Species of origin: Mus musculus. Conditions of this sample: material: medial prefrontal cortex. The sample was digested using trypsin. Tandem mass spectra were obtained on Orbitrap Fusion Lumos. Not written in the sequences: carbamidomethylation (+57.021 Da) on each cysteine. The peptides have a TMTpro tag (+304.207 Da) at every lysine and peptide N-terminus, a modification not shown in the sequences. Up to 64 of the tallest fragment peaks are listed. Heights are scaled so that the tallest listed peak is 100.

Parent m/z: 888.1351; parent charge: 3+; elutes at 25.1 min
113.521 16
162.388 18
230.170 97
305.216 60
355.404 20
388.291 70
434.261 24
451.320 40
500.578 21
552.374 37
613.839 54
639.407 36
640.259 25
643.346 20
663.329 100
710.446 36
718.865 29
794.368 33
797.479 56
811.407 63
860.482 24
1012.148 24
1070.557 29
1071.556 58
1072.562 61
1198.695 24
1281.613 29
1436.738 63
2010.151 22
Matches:
1) ENDMKPPDNTDSASTK: confident, 99%
PTMs: only the fixed ones | Elemental formula: C93[13C]21H187N23[15N]6O40S | Calculated mass: 2661.3737 Da | Matched intensity: 50% | Bond coverage: 9 of 15 | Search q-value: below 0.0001 | Source protein: G protein-regulated inducer of neurite outgrowth 1 (Gprin1, Q3UNH4) | Residues: 230-245 | Measured neutral mass: 2661.383 Da
Assignments:
113.521 16 ?
162.388 18 ?
230.170 97 ?
305.216 60 intact tag
355.404 20 ?
388.291 70 ?
434.261 24 b1
451.320 40 y1
500.578 21 ?
552.374 37 y2
613.839 54 b5++
639.407 36 y3
640.259 25 int PPDNTD
643.346 20 ?
663.329 100 b3
710.446 36 y4
718.865 29 y11++
794.368 33 b4
797.479 56 y5
811.407 63 ?
860.482 24 ?
1012.148 24 ?
1070.557 29 ?
1071.556 58 ?
1072.562 61 ?
1198.695 24 ?
1281.613 29 ?
1436.738 63 y11
2010.151 22 ?